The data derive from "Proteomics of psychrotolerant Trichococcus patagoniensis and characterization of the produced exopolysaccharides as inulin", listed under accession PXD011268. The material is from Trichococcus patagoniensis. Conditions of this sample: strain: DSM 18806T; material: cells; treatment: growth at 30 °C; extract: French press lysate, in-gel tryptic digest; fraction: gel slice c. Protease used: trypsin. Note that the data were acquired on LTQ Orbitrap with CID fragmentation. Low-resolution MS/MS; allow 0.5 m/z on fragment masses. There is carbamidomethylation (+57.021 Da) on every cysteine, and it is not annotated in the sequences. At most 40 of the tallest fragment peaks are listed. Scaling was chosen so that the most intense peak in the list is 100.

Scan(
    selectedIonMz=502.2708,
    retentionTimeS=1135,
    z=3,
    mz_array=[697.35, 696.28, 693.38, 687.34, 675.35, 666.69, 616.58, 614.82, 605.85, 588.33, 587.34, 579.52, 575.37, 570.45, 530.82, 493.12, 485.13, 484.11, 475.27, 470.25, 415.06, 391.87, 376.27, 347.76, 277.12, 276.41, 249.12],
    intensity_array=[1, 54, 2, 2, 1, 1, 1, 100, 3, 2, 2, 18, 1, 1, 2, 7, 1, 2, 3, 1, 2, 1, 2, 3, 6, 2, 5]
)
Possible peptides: {"IYAPTEKEIQNAK": "high"}
Mods: none; Molecular formula: C67H109N17O22; Monoisotopic mass: 1503.7933 Da; Precursor error: -1.8 ppm; Matched intensity: 83%; Cleavages seen: 4 of 12; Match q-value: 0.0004; Taxon: Trichococcus patagoniensis; Neutral mass: 1503.791 Da
Identified fragments:
y11^2+ 614.82
y12^2+ 696.28
y10^2+ 579.52
b2 277.12
a2 249.12
y11-H2O^2+ 605.85
y9^2+ 530.82